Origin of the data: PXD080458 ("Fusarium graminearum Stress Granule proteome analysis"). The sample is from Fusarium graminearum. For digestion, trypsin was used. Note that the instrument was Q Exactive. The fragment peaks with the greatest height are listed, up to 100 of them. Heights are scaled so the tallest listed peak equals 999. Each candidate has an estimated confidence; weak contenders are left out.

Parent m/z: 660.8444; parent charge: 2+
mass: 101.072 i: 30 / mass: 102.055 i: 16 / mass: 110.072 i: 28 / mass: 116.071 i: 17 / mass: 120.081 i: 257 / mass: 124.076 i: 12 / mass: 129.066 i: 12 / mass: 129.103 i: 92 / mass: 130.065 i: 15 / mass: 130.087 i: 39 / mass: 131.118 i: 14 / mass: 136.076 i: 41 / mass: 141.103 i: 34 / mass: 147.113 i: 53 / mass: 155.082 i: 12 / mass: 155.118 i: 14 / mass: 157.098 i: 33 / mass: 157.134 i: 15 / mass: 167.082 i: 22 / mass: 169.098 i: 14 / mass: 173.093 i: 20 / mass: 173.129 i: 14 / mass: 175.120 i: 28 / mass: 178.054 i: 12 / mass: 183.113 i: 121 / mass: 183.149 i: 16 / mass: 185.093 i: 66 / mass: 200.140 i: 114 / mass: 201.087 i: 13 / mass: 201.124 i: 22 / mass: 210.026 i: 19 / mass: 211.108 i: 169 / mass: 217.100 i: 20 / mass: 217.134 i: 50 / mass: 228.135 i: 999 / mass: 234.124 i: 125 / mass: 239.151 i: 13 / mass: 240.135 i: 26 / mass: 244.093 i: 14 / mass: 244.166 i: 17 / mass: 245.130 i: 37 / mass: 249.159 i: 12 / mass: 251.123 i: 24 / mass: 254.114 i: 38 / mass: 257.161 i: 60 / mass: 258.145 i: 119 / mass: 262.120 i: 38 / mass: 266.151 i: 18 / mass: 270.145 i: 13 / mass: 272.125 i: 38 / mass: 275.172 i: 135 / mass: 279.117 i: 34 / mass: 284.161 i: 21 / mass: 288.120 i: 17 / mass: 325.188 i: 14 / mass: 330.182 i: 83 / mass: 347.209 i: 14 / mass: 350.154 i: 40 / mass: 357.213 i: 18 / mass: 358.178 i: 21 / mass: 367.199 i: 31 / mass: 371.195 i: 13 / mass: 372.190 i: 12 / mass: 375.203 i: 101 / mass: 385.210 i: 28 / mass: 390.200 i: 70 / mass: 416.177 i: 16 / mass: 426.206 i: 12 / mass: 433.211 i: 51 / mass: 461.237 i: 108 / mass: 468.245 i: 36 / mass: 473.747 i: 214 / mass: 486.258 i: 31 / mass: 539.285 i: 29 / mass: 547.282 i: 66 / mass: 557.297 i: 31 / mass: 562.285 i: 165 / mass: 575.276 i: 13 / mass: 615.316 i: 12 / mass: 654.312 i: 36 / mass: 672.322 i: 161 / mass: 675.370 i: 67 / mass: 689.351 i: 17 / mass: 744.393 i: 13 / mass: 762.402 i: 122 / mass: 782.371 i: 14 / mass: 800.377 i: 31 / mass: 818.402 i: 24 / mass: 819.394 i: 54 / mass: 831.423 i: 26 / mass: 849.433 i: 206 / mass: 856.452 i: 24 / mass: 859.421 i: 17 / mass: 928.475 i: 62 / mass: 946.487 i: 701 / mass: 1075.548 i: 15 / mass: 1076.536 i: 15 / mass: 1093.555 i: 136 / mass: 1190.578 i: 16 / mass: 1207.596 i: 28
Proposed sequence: INFPSSLTADQK, probability 99%
Chemical formula: C58H93N15O20; Calculated mass: 1319.6721 Da; Precursor mass error: +1.6 ppm; Bond coverage: 11 of 11; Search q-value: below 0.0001; Protein match: J domain-containing protein (FUG_LOCUS89396, A0A2H3HA84); Location: 349-360; Measured neutral mass: 1319.674 Da; Residues the ladder does not order: none
Peak annotations: imm(Q) 101.072, imm(F) 120.081, y1-H2O 129.103, y1-NH3 130.087, y1 147.113, int. TA-H2O 155.082, int. PS-CO 157.098, int. PS-H2O 167.082, int. TA 173.093, int. SL-CO 173.129, int. SL-H2O 183.113, int. PS 185.093, a2 200.140, int. SL 201.124, b2-NH3 211.108, int. FP-CO 217.134, b2 228.135, int. NF-CO 234.124, int. DQ 244.093, int. FP 245.130, int. PSS-H2O 254.114, y2-H2O 257.161, y2-NH3 258.145, int. NF 262.120, int. PSS 272.125, y2 275.172, int. TAD 288.120, a3 347.209, b3-NH3 358.178, y3-H2O 372.190, b3 375.203, int. PSSL 385.210, y3 390.200, int. TADQ 416.177, y4 461.237, y9++ 473.747, int. PSSLT 486.258, y10++ 547.282, int. PSSLTA 557.297, y5 562.285, y6 675.370, y7-H2O 744.393, y7 762.402, y8-H2O 831.423, y8 849.433, y9-H2O 928.475, y9 946.487, y10-H2O 1075.548, y10-NH3 1076.536, y10 1093.555, y11-NH3 1190.578, y11 1207.596